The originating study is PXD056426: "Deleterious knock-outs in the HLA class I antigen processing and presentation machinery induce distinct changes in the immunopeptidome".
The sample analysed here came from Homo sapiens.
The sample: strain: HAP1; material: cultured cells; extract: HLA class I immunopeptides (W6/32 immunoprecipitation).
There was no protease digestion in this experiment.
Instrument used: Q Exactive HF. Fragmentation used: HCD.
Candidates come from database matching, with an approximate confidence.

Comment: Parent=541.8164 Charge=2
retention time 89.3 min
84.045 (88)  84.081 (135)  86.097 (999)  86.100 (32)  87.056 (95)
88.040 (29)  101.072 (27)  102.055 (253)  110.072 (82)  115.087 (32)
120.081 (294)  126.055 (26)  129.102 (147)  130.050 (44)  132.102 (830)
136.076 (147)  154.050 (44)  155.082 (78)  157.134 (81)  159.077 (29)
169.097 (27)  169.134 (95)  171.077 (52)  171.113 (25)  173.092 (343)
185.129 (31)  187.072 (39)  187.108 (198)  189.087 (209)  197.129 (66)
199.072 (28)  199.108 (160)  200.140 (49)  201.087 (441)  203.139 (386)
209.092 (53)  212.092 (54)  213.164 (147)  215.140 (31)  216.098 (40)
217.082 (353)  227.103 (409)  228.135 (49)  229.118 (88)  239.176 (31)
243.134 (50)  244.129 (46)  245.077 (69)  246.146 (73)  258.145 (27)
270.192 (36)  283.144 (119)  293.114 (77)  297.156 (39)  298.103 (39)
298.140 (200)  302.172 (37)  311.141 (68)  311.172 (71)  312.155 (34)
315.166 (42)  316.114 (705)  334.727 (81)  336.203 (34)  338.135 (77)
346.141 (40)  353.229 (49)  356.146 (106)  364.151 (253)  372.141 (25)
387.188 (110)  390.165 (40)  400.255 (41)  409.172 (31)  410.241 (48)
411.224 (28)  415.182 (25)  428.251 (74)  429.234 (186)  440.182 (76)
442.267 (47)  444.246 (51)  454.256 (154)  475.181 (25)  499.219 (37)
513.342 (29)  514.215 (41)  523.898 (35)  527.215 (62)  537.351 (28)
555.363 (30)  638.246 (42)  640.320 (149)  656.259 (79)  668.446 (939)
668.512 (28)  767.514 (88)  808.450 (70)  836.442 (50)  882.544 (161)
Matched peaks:
ion	m/z
imm. E-H2O	84.045
imm. L/I	86.097
imm. D	88.040
imm. E	102.055
y1	132.102
internal VP-CO	169.134
a2	173.092
y2-H2O	185.129
internal VP	197.129
b2	201.087
y2	203.139
internal ED-CO	217.082
internal ED	245.077
internal RI	270.192
b3-H2O	298.103
internal DVP	312.155
b3	316.114
y6 2+	334.727
internal PVR	353.229
a4	387.188
internal DVPV	411.224
b4	415.182
internal PVRIA	537.351
y6	668.446
y7	767.514
y8	882.544
Peptide matches:
* AEDVPVRIAL - firm, 99%
Theoretical neutral mass: 1081.6132 Da | Matched intensity: 52% | Bonds covered: 5 of 9 | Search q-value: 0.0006 | Measured neutral mass: 1081.618 Da